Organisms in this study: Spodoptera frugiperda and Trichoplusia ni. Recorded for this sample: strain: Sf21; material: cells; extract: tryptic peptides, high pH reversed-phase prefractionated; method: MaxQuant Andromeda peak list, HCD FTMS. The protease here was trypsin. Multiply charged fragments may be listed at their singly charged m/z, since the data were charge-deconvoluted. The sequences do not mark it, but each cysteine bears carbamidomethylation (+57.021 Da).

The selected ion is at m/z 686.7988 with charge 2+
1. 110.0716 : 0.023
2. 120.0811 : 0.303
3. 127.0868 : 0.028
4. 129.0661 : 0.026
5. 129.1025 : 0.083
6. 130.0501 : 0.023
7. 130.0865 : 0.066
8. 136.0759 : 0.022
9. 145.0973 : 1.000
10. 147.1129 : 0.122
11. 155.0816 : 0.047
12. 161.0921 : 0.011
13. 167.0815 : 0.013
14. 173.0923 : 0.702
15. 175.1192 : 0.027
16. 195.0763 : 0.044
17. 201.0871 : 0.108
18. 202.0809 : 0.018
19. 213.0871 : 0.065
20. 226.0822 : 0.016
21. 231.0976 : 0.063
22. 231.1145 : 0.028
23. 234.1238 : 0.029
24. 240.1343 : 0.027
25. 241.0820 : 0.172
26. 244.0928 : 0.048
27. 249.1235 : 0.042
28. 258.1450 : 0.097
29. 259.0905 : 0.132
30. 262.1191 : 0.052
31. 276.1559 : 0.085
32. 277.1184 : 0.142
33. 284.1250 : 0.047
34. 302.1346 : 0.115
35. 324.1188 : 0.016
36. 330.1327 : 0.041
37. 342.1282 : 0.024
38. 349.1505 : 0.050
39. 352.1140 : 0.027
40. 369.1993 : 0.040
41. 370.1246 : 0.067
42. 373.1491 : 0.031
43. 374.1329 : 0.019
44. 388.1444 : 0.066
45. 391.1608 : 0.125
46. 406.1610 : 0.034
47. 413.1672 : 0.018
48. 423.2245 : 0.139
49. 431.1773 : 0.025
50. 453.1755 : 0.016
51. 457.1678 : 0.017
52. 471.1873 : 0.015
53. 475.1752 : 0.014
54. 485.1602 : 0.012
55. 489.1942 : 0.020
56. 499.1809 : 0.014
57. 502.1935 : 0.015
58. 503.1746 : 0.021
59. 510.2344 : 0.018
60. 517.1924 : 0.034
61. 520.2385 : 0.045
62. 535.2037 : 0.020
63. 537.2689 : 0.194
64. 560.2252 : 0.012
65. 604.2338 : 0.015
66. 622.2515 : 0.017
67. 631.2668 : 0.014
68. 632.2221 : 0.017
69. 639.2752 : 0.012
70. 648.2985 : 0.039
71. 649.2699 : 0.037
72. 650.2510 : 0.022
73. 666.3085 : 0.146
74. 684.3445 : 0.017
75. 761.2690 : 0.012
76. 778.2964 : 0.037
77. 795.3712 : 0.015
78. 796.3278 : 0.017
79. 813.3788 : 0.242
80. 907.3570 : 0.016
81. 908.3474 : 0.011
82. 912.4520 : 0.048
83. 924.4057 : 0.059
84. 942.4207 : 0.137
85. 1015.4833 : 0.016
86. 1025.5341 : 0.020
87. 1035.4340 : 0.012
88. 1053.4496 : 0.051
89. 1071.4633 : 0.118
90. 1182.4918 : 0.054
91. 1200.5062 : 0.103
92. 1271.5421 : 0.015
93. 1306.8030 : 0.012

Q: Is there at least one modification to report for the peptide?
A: The answer is no.

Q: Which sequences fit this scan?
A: TAEEEFENFEK [high]

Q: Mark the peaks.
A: a2 = 145.0973, b2 = 173.0923, imm(F) = 120.0811, y6 = 813.3788, y4 = 537.2689, int(EE-H2O) = 241.0820, y5 = 666.3085, int(EF) = 277.1184, y3 = 423.2245, y7 = 942.4207, int(EE) = 259.0905, int(FEN) = 391.1608, y1 = 147.1129, y8 = 1071.4633, b3 = 302.1346, int(AE) = 201.0871, y9 = 1200.5062, y2-H2O = 258.1450, y2 = 276.1559, y1-H2O = 129.1025, y1-NH3 = 130.0865, int(EE-CO) = 231.0976, y7-H2O = 924.4057, y9-H2O = 1182.4918, int(NF) = 262.1191, y8-H2O = 1053.4496, int(EN) = 244.0928, b3-H2O = 284.1250, b2-H2O = 155.0816, y4-NH3 = 520.2385, int(EF-CO) = 249.1235, int(AEE) = 330.1327, y5-H2O = 648.2985, int(EEF) = 406.1610, int(FEN-H2O) = 373.1491, int(NF-CO) = 234.1238, b4 = 431.1773, int(EEEF) = 535.2037, b4-H2O = 413.1672, int(EN-H2O) = 226.0822, y6-H2O = 795.3712, y10 = 1271.5421, b5 = 560.2252

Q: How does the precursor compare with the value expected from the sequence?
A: The error is 0.0 ppm, given a calculated m/z of 686.7988.

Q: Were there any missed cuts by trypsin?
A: No missed sites.